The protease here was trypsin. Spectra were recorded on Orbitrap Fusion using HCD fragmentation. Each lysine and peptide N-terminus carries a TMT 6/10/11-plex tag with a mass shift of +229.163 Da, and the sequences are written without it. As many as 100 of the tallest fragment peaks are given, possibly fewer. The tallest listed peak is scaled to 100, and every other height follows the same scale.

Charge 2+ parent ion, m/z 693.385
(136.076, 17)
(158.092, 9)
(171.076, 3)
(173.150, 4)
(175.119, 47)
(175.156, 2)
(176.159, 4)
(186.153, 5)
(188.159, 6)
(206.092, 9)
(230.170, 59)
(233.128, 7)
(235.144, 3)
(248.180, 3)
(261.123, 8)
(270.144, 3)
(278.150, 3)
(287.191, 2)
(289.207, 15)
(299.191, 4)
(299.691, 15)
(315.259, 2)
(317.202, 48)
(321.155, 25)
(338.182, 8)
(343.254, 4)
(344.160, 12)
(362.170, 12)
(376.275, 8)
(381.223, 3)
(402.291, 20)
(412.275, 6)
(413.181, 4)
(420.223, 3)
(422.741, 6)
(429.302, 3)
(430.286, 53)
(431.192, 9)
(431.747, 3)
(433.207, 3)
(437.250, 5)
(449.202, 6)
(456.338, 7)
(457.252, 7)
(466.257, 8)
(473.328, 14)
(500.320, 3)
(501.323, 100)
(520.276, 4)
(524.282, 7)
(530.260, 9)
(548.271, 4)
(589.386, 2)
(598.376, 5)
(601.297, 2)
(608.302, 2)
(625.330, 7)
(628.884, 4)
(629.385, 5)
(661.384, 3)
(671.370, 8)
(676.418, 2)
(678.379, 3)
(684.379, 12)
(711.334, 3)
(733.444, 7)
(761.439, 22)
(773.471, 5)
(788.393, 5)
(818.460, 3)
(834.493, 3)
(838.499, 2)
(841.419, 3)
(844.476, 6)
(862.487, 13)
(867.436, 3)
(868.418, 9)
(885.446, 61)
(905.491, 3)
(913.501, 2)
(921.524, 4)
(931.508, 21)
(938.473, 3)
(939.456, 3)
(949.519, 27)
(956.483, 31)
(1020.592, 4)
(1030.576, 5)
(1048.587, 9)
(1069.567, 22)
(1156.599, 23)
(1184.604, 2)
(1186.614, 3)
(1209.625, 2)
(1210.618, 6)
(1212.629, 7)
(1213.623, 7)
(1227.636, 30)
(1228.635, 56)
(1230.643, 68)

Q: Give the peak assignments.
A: 175.12 is y1 +R | 338.18 is y2 +Y | 437.25 is y3 +V | 524.28 is y4 +S | 625.33 is y5 +T | 788.39 is y6 +Y | 885.45 is y7 +P | 956.48 is y8 +A | 1069.57 is y9 +L | 317.20 is b1 +S | 430.29 is b2 +L | 501.32 is b3 +A | 598.38 is b4 +P | 761.44 is b5 +Y | 862.49 is b6 +T | 949.52 is b7 +S | 1048.59 is b8 +V | 158.09 is y1-NH3 | 321.16 is y2-NH3 | 420.22 is y3-NH3 | 608.30 is y5-NH3 | 867.44 is y7-H2O | 868.42 is y7-NH3 | 938.47 is y8-H2O | 939.46 is y8-NH3 | 412.28 is b2-H2O | 844.48 is b6-H2O | 931.51 is b7-H2O | 1030.58 is b8-H2O | 289.21 is a1 | 402.29 is a2 | 473.33 is a3 | 733.44 is a5 | 834.49 is a6 | 921.52 is a7 | 1020.59 is a8 | 684.38 is prec-H2O++ | 233.13 is int PY-CO | 261.12 is int PY | 344.16 is int PYT-H2O | 362.17 is int PYT | 433.21 is int APYT | 449.20 is int PYTS | 548.27 is int PYTSV | 711.33 is int PYTSVY | 136.08 is immonium Y | 230.17 is intact tag

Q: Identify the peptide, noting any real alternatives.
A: SLAPYTSVYR, firm

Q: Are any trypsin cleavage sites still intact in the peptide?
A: The peptide contains none.

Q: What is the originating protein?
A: Endoplasmic reticulum junction formation protein lunapark (Lnpk, Q7K2N0), residues 186 to 195.

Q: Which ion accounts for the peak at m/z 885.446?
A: m/z 885.446 represents y7, namely the last 7 residues (PYTSVYR), charge 1+.

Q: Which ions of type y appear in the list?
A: y1, y2, y3, y4, y5, y6, y7, y8 and y9.